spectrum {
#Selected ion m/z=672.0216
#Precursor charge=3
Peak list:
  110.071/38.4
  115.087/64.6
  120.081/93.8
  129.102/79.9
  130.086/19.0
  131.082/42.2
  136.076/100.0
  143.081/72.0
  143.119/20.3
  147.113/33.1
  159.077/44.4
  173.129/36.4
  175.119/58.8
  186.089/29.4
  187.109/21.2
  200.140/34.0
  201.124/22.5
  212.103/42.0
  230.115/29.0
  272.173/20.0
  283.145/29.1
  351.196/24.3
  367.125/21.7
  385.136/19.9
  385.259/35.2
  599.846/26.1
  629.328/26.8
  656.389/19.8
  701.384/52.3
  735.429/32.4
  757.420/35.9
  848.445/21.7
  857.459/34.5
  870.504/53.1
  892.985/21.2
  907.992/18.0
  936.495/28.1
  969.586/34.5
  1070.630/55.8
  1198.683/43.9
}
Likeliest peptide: AASAS(fo)ESALQTVIKEDLPR 80%; AASASES(fo)ALQTVIKEDLPR 5%
Too few site-determining ions to place the modification firmly.
Precursor neutral mass: 2013.043 Da
Fragment assignments for the leading candidate: 143.081 (b2); 115.087 (a2); 175.119 (y1); 1070.630 (y9); 870.504 (y7); 159.077 (internal-AS); 1198.683 (y10); 131.082 (internal-AS-CO); 212.103 (b3-H2O); 173.129 (internal-TV-CO); 757.420 (y6); 385.259 (y3); 969.586 (y8); 857.459 (y15(2+)); 735.429 (y13(2+)); 283.145 (b4-H2O); 230.115 (b3); 936.495 (y17(2+)); 629.328 (y5); 599.846 (y10(2+)); 201.124 (internal-TV); 848.445 (y15-H2O(2+)); 892.985 (y16(2+)); 272.173 (y2); 656.389 (y11(2+))

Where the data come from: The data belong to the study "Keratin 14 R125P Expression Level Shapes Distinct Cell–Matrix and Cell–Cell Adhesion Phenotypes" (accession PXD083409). Species of origin: Homo sapiens. Cells grown 72 h, crosslinked with DTBP, lysed in RIPA, cell bodies washed off, adhesion complexes scraped, acetone-precipitated, in-gel trypsin digested; nanoLC-MS/MS (UltiMate 3000, Q Exactive HF, 60 min gradient), Mascot/Scaffold spectral counting. Recorded for this sample: material: integrin adhesion complexes from keratinocytes; time: 72 h culture; extract: DTBP-crosslinked integrin adhesion complex isolation, in-gel trypsin digestion. Enzyme used for proteolysis: trypsin. Mass spectrometer used: Q Exactive HF.